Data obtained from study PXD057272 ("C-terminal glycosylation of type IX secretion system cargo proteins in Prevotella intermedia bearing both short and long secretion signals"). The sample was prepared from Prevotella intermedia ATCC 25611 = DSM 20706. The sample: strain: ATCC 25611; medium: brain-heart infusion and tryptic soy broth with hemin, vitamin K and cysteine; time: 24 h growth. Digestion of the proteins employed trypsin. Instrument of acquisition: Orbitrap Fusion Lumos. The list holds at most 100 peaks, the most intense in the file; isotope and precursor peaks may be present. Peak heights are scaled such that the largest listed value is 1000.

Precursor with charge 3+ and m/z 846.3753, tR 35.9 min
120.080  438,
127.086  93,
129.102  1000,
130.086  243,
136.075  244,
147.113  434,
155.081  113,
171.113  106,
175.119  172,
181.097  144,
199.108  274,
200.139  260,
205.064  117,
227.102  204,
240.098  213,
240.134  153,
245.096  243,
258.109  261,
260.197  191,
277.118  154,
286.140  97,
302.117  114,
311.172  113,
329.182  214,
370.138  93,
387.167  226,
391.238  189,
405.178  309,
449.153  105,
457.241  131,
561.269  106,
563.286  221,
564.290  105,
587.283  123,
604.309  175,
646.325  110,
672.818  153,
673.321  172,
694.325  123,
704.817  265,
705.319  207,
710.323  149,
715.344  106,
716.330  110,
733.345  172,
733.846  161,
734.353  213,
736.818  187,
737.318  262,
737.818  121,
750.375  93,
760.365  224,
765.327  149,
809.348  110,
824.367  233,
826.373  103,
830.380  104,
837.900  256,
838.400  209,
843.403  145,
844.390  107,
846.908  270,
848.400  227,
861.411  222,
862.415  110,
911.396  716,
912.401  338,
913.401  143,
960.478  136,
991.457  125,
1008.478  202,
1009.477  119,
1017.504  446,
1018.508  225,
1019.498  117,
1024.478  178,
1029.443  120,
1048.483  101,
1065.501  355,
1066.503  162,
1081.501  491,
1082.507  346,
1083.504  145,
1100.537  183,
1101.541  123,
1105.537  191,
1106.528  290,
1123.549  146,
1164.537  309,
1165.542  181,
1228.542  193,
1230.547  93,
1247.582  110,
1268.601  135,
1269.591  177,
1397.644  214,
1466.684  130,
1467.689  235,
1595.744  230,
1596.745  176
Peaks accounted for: 120.080 imm. F, 129.102 y1-18, 130.086 y1-17, 147.113 y1, 200.139 b2, 260.197 y2, 311.172 b3-18, 329.182 b3, 387.167 internal-EQF-18, 391.238 y3, 405.178 internal-EQF, 449.153 internal-GPMM(diox), 457.241 b4, 563.286 y5, 564.290 y5+i, 587.283 b5-17, 604.309 b5, 646.325 y6-64, 704.817 y13-64^2, 705.319 y13-64^2+i, 710.323 y6, 715.344 b6-18, 716.330 b6-17, 733.345 b6, 736.818 y13^2, 737.318 y13^2+i, 737.818 y13^2+2i, 760.365 y7-64, 765.327 y14^2, 824.367 y7, 843.403 b7-18, 844.390 b7-17, 861.411 b7, 862.415 b7+i, 911.396 y8, 912.401 y8+i, 913.401 y8+2i, 960.478 y9-64, 991.457 b8-17, 1008.478 b8, 1009.477 b8+i, 1017.504 y10-64, 1018.508 y10-64+i, 1024.478 y9, 1048.483 b9-17, 1065.501 b9, 1066.503 b9+i, 1081.501 y10, 1082.507 y10+i, 1083.504 y10+2i
Sequence: AKEQFEQFGPMM(diox)GLSNM(ox)GDMIK (prob. 0.90)
Formula: C107H169N27O36S4 | Matched intensity: 58% | Bonds covered: 17 of 21 | Residues the ladder does not order: A1-K2, P10-M12, G18-D19